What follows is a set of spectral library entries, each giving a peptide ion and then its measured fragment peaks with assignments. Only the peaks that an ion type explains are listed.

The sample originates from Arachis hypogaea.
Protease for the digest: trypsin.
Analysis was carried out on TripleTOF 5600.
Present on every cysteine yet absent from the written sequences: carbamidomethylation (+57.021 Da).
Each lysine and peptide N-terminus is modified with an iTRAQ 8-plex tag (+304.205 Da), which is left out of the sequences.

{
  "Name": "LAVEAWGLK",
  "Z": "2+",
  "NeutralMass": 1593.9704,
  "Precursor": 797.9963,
  "mass": [159.090, 418.293, 451.310, 489.341, 564.397, 621.436, 717.445, 788.471, 878.545, 1031.569, 1144.679, 1594.976],
  "I": [12, 19, 19, 9, 11, 4, 6, 4, 6, 8, 5, 100],
  "label": ["imm. W", "b1", "y1", "b2", "y2", "y3", "b4", "b5", "y5", "b7", "b8", "precursor"]
}
ID confidence: 0.99

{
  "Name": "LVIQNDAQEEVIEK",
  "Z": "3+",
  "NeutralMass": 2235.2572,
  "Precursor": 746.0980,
  "mass": [517.370, 580.349, 693.440, 792.523, 921.568, 987.568, 1058.622, 1186.664],
  "I": [100, 85, 88, 49, 38, 30, 27, 36],
  "label": ["b2", "y2", "y3", "y4", "y5", "b6", "b7", "b8"]
}
ID confidence: 0.99

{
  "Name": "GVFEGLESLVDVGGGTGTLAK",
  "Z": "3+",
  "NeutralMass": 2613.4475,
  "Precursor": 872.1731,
  "mass": [362.237, 451.319, 461.302, 522.349, 635.449, 737.417, 737.446, 794.432, 907.516, 1008.597, 1036.572, 1065.606, 1105.576, 1123.594, 1218.673, 1236.663],
  "I": [29, 100, 73, 78, 27, 32, 28, 14, 29, 17, 42, 23, 16, 25, 21, 16],
  "label": ["b1", "y1", "b2", "y2", "y3", "b4", "y13-H2O++", "b5", "b6", "y8", "b7", "y9", "b8-H2O", "b8", "b9-H2O", "b9"]
}
ID confidence: 0.99